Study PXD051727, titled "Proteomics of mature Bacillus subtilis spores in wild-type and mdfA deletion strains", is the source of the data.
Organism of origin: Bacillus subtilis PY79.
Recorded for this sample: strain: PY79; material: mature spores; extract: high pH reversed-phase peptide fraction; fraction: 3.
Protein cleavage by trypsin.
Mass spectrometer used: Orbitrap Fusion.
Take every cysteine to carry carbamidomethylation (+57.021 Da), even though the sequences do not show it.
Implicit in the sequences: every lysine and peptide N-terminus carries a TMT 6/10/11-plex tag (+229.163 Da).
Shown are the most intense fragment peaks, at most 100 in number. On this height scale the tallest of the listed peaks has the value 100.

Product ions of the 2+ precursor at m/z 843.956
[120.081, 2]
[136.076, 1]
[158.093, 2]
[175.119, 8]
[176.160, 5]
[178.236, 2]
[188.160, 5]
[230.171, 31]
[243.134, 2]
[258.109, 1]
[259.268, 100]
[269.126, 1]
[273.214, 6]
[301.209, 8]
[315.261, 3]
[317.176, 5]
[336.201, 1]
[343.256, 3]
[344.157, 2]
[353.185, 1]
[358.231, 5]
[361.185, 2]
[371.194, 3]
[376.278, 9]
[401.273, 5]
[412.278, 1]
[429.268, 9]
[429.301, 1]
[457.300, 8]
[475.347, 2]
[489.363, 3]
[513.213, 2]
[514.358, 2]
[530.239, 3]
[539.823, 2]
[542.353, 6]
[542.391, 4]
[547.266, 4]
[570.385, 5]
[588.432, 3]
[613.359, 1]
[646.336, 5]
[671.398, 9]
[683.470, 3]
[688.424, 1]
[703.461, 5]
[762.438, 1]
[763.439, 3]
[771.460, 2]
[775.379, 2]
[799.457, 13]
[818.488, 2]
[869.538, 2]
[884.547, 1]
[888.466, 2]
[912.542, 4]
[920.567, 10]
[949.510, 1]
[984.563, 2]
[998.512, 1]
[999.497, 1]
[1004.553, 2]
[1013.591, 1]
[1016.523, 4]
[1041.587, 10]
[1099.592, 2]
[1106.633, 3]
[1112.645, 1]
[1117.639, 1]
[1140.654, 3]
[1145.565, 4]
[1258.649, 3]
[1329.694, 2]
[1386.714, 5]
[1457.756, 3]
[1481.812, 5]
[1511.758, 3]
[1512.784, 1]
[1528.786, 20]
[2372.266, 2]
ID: AGAIEQLEVWGER
Match confidence: very high, 99%
Lower-ranked matches: n/a
PTMs: only the fixed ones
Elemental formula: C72[13C]4H120N19[15N]O23
Explained intensity: 41%
Observed mass: 1685.897 Da
Stretches of unproven order: G11-E12
Marked peaks:
158.09	y1-NH3
175.12	y1
230.17	cleaved tag
273.21	a1
301.21	b1
344.16	y3-NH3
353.19	internal-IEQ-H2O
358.23	b2
361.19	y3
371.19	internal-IEQ
401.27	a3
429.27	b3
514.36	a4
530.24	y4-NH3
542.35	b4
547.27	y4
646.34	y5
671.40	b5
771.46	a6
775.38	y6
799.46	b6
884.55	a7
888.47	y7
912.54	b7
998.51	y8-H2O
999.50	y8-NH3
1013.59	a8
1016.52	y8
1041.59	b8
1140.65	b9
1145.57	y9
1258.65	y10
1329.69	y11
1386.71	y12